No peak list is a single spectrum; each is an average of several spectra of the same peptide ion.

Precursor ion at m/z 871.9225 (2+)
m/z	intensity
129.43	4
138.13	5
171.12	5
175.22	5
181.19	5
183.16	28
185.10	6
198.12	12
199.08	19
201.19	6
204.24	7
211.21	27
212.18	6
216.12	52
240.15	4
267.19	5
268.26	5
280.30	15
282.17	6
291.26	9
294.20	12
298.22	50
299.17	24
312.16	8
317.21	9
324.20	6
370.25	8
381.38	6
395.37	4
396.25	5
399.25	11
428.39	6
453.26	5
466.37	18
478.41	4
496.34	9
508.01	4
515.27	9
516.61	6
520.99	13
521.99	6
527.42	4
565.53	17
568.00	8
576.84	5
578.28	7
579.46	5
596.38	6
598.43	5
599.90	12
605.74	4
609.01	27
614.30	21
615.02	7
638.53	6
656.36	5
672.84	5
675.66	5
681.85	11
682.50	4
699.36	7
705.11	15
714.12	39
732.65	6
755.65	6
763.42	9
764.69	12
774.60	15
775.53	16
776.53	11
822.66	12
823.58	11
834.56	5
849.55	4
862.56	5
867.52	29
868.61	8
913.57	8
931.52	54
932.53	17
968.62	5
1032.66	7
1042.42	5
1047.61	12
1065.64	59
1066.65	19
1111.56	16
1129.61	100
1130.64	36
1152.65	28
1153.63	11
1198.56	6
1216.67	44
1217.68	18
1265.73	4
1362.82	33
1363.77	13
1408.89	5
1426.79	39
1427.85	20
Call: NTTPLSPTPATM[+15.9949]SHSGK
Confidence: confident
Elemental formula: C72H119N21O27S
Explained intensity: 49%
Order taken from the database: N1-T2, P4-L5, T11-M12, G16-K17
Peak identities:
y2 204.24
y3 291.26
y4 428.39
y5 515.27
y7 763.42
y8 834.56
y9 931.52
y9++ 466.37
y10 1032.66
y11 1129.61
y11++ 565.53
y12 1216.67
y12++ 609.01
y14 1426.79
y14++ 714.12
y15++ 764.69
b2 216.12
b3 317.21
b5 527.42
b6 614.30
y9-H2O 913.57
y11-H2O 1111.56
y12-H2O 1198.56
y12-H2O++ 599.90
y14-H2O++ 705.11
b2-H2O 198.12
b2-NH3 199.08
b4-H2O 396.25
b6-H2O 596.38
y9 iso1 932.53
y11 iso1 1130.64
y12 iso1 1217.68
y14 iso1 1427.85

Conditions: The biological material was derived from Zea mays. Fragmentation type: HCD. The fragment scans are low resolution (about ±0.5 m/z).